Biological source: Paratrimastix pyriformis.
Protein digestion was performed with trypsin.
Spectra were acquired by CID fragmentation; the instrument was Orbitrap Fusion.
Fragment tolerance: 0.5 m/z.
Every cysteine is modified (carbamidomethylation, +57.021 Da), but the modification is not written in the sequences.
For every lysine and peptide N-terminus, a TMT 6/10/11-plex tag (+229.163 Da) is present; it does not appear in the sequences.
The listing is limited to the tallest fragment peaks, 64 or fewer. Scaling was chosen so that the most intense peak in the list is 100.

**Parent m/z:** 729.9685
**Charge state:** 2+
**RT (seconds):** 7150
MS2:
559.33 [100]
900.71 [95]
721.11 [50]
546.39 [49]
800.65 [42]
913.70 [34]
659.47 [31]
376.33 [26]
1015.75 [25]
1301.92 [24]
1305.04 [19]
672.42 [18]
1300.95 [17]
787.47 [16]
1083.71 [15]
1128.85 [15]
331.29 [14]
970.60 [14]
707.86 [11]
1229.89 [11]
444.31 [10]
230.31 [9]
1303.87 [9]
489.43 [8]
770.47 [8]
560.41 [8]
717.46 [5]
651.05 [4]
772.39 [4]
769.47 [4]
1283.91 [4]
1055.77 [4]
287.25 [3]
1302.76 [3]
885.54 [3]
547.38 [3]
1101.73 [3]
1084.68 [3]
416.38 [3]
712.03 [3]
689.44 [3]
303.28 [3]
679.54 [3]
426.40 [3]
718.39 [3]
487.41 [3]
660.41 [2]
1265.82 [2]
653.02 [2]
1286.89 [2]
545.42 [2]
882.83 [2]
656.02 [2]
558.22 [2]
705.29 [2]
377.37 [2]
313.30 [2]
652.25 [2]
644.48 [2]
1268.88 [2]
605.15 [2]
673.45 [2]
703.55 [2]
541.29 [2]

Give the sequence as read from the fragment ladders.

Precursor record: m/z 729.9685 | charge 2+ | neutral mass 1457.922 Da.

y ladder as read from the C-terminus, with water plus a proton (19.018) as the base:
y1 376.33: +357.31 = K(+229.16)
y2 489.43: +113.10 = L/I
y3 546.39: +56.96 = G
y4 659.47: +113.08 = L/I
y5 787.47: +128.00 = Q
y6 900.71: +113.24 = L/I
y7 1015.75: +115.04 = D
y8 1128.85: +113.10 = L/I
From the final y ion to the full peptide (MH+): 330.08 = T with the terminal +229.16

b series from the N-terminal end, starting value H+ (1.007):
b1 331.29: +330.28 = T with the terminal +229.16
b2 444.31: +113.02 = L/I
b3 559.33: +115.02 = D
b4 672.42: +113.09 = L/I
b5 800.65: +128.23 = Q
b6 913.70: +113.05 = L/I
b7 970.60: +56.90 = G
b8 1083.71: +113.11 = L/I
Between the last b ion and the whole peptide (MH+ - H2O): 357.21 = K(+229.16)

The peptide in the match is TIDLQIGLK, at 1457.922 Da by calculation. Telling L from I takes more than these masses.

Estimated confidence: 99%
Peak annotations: 559.33 b3, 900.71 y6, 721.11 p-18(2+), 546.39 y3, 800.65 b5, 913.70 b6, 659.47 y4, 376.33 y1, 1015.75 y7, 672.42 b4, 787.47 y5, 1083.71 b8, 1128.85 y8, 331.29 b1, 970.60 b7, 444.31 b2, 489.43 y2, 770.47 y5-17, 560.41 b3 isotope, 769.47 y5-18, 1055.77 a8, 885.54 a6, 547.38 y3 isotope, 1084.68 b8 isotope, 416.38 a2, 303.28 a1, 426.40 b2-18, 660.41 y4 isotope, 377.37 y1 isotope, 673.45 b4 isotope